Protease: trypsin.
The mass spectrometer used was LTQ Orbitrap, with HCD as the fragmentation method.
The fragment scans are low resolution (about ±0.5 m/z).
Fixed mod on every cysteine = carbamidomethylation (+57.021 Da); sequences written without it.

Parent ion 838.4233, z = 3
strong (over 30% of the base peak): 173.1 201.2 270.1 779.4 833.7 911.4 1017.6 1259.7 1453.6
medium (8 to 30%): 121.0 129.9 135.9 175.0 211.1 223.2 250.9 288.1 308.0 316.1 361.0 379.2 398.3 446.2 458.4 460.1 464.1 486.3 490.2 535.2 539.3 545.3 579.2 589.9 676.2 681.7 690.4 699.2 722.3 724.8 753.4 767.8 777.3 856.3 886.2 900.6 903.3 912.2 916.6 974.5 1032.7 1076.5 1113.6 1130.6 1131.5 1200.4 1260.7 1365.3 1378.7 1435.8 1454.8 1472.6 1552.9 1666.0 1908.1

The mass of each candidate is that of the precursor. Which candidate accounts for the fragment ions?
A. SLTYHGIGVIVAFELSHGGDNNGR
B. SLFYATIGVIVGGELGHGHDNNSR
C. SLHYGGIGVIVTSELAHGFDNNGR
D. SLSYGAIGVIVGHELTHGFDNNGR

D, that is, SLSYGAIGVIVGHELTHGFDNNGR.

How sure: 99%
Peaks accounted for:
mz,ion
173.1,a2
201.2,b2
270.1,b3-H2O
490.2,b5-H2O
579.2,b6 or b17(3+)
699.2,y12(2+)
722.3,y6
777.3,y14(2+)
779.4,y7
833.7,y15(2+)
911.4,y17(2+)
916.6,y8
1017.6,y9
1113.6,y21(2+) or y10-NH3
1130.6,y10
1131.5,y10+i
1259.7,y11
1260.7,y11+i
1378.7,y12-H2O
1453.6,y13
1552.9,y14
1666.0,y15